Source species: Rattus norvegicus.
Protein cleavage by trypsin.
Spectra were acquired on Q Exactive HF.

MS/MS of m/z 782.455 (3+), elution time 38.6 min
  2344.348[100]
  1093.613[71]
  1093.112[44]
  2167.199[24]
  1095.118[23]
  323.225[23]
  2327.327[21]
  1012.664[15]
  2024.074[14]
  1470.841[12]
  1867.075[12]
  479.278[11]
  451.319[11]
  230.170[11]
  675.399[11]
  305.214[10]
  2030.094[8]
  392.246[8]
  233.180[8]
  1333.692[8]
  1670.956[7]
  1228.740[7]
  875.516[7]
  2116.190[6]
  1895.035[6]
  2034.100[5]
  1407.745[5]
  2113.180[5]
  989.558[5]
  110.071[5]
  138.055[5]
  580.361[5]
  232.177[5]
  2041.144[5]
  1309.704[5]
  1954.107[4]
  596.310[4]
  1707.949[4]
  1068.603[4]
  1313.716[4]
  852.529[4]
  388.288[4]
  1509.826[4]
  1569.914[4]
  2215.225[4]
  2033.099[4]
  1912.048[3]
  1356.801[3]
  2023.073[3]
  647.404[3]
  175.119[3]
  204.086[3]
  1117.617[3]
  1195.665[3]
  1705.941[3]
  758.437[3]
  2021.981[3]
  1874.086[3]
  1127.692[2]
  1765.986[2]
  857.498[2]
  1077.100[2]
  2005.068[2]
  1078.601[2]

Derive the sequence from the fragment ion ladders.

Neutral mass 2344.343 Da (precursor m/z 782.455, 3+).

The y ions, taken from the C-terminus, build up from water plus a proton (19.018):
y1 451.319: +432.301 = K(+304.21)
y2 580.361: +129.042 = E
y3 1012.664: +432.303 = K(+304.21)
y4 1127.692: +115.028 = D
y5 1228.740: +101.048 = T
y6 1356.801: +128.061 = Q
y7 1470.841: +114.040 = N
y8 1569.914: +99.073 = V
y9 1670.956: +101.042 = T
y11 1867.075: +196.119 = tentatively P + V, order unknown
y12 1954.107: +87.032 = S
Intact peptide (MH+) less the final y ion: 391.24 = S with the terminal +304.21

Starting from a proton (1.007), the b series reads from the N-terminus:
b1 392.246: +391.239 = S with the terminal +304.21
b2 479.278: +87.032 = S
b4 675.399: +196.121 = tentatively P + V, order unknown
b6 875.516: +200.117 = tentatively L/I + S, or T + V, order unknown
b7 989.558: +114.042 = N
b8 1117.617: +128.059 = Q
b10 1333.692: +216.075 = tentatively D + T, or E + S, order unknown
b11 1765.986: +432.294 = K(+304.21)
b12 1895.035: +129.049 = E
From the last b ion up to MH+ less water: 432.30 = K(+304.21)

What the steps support is [+304.2071]-SS{196.121}TVNQTDK[+304.2071]EK[+304.2071]; they leave the rest open.

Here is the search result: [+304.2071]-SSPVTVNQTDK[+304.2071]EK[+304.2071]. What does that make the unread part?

196.121 Da is PV, whose residues add up to 196.121.
The peptide's calculated mass is 2344.342 Da.

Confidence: 0.99
Peaks accounted for:
y3	1012.664
y7	1470.841
y11	1867.075
b2	479.278
y1	451.319
b4	675.399
cleaved tag	305.214
b1	392.246
b10	1333.692
y9	1670.956
y5	1228.740
b6	875.516
b12	1895.035
b7	989.558
y2	580.361
y12	1954.107
y8	1569.914
y6	1356.801
a4	647.404
b8	1117.617
b5-18	758.437
y4	1127.692
b11	1765.986
b6-18	857.498